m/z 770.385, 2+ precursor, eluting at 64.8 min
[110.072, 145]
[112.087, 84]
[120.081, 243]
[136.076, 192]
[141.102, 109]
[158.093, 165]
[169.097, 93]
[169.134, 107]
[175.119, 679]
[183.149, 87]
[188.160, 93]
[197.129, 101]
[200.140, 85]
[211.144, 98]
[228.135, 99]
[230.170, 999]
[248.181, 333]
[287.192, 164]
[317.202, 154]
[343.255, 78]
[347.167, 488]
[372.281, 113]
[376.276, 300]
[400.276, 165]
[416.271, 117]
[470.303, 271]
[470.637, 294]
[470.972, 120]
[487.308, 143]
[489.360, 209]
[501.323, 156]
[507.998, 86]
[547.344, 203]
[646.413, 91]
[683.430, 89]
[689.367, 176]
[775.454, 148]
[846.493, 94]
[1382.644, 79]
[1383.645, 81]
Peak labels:
| m/z | ion |
|---|---|
| 175.119 | y1 |
| 347.167 | y3 |
| 287.192 | b1 |
| 400.276 | b2 |
| 547.344 | b3 |
| 646.413 | b4 |
| 775.454 | b5 |
| 846.493 | b6 |
| 158.093 | y1-NH3 |
| 372.281 | a2 |
| 112.087 | Imm-R-NH3 |
| 120.081 | Imm-F |
| 230.170 | cleaved tag |
Call: (+229.16)-GLFVEAMTDGDR (confidence 99%)
PTMs: a TMT 6/10/11-plex tag on the N-terminus
Molecular formula: C63[13C]4H107N16[15N]O22S
Calculated mass: 1538.7602 Da
Matched intensity: 48%
Bonds covered: 8 of 11
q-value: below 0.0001
Neutral mass: 1538.755 Da

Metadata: The biological source of the sample is Synechococcus elongatus PCC 7942 = FACHB-805. Proteomic analysis of a Synechococcus elongatus PCC 7942 strain engineered for inducible sucrose secretion, to see how sucrose export changes the proteome. Samples were TMT-labelled and pooled, so the single run holds several conditions mixed together. Experimental condition: strain: PCC 7942. The peptides come from proteins digested with trypsin. The measurements were made on Q Exactive HF.